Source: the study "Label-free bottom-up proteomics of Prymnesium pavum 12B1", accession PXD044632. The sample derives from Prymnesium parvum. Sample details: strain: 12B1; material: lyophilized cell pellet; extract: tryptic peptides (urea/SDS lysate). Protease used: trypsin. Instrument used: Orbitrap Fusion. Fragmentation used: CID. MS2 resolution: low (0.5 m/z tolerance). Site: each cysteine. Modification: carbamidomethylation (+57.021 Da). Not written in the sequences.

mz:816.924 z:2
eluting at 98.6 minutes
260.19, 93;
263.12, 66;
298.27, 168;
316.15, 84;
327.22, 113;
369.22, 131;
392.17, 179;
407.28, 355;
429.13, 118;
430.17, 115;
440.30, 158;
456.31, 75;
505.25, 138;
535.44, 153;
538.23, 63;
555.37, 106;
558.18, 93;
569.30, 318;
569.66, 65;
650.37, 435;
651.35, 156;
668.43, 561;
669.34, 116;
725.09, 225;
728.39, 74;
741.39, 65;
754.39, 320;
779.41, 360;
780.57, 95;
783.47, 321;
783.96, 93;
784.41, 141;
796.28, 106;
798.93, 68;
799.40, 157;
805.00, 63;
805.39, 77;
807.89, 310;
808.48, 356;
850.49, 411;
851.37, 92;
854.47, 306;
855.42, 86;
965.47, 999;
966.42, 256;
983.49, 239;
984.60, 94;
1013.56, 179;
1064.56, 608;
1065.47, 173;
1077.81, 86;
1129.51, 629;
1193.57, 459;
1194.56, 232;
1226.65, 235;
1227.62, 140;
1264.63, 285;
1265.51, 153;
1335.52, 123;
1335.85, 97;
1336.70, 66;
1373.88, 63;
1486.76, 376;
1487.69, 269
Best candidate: ALIAAEVDAEDQFLK (prob. 0.99)
Modifications: none
Chemical formula: C73H117N17O25
Theoretical neutral mass: 1631.8407 Da
Share of listed intensity explained: 71%
Cleavages seen: 13 of 14
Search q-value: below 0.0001
Organism: Prymnesium parvum
Neutral mass: 1631.833 Da
Assignments:
260.19, 93 (y2);
263.12, 66 (?);
298.27, 168 (b3);
316.15, 84 (?);
327.22, 113 (?);
369.22, 131 (b4);
392.17, 179 (?);
407.28, 355 (y3);
429.13, 118 (?);
430.17, 115 (?);
440.30, 158 (b5);
456.31, 75 (?);
505.25, 138 (?);
535.44, 153 (y4);
538.23, 63 (?);
555.37, 106 (?);
558.18, 93 (?);
569.30, 318 (b6);
569.66, 65 (?);
650.37, 435 (y5);
651.35, 156 (y5+i);
668.43, 561 (b7);
669.34, 116 (b7+i);
725.09, 225 (y13^2);
728.39, 74 (?);
741.39, 65 (?);
754.39, 320 (?);
779.41, 360 (y6);
780.57, 95 (y6+i);
783.47, 321 (b8);
783.96, 93 (?);
784.41, 141 (?);
796.28, 106 (?);
798.93, 68 (?);
799.40, 157 (?);
805.00, 63 (?);
805.39, 77 (?);
807.89, 310 (p-18^2);
808.48, 356 (?);
850.49, 411 (y7);
851.37, 92 (y7+i);
854.47, 306 (b9);
855.42, 86 (b9+i);
965.47, 999 (y8);
966.42, 256 (y8+i);
983.49, 239 (b10);
984.60, 94 (b10+i);
1013.56, 179 (?);
1064.56, 608 (y9);
1065.47, 173 (y9+i);
1077.81, 86 (?);
1129.51, 629 (?);
1193.57, 459 (y10);
1194.56, 232 (y10+i);
1226.65, 235 (b12);
1227.62, 140 (b12+i);
1264.63, 285 (y11);
1265.51, 153 (y11+i);
1335.52, 123 (y12);
1335.85, 97 (?);
1336.70, 66 (?);
1373.88, 63 (?);
1486.76, 376 (b14);
1487.69, 269 (b14+i)